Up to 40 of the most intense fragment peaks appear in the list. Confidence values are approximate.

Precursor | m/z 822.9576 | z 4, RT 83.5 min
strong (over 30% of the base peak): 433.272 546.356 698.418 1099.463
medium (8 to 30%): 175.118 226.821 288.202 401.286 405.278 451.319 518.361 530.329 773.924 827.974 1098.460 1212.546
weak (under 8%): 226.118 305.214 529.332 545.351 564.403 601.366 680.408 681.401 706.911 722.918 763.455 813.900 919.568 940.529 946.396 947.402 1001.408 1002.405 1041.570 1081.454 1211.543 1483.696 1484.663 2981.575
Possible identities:
- [TMTpro]-IQPTVDRINALEPQMAALTDDQLK[TMTpro] (0.85)
Modified residues: a TMTpro tag on the N-terminus and a TMTpro tag on K24
Monoisotopic mass: 3287.8045 Da
Precursor mass error: -1.0 ppm
Intensity explained: 30%
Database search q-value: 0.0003
From protein: Protein translocase subunit SecA (secA, Q6MR29)
Position in protein: 21-44
Assigned peaks: 451.319 y1 | 564.403 y2 | 546.356 b2 | 706.911 b10²⁺ | 763.455 b11²⁺ | 827.974 b12²⁺ | 940.529 b14²⁺ | 1041.570 b16²⁺ | 529.332 b2-NH3 | 518.361 a2 | 305.214 whole tag

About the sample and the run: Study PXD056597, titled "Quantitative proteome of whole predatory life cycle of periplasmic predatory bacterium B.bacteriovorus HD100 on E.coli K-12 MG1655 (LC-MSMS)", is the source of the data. Species of origin: Bdellovibrio bacteriovorus HD100. Conditions of this sample: strain: HD100 and K-12 MG1655; material: cell pellet; genotype: wild type; medium: Ca/HEPES buffer. The protease here was trypsin. Mass spectrometer: Orbitrap Fusion Lumos.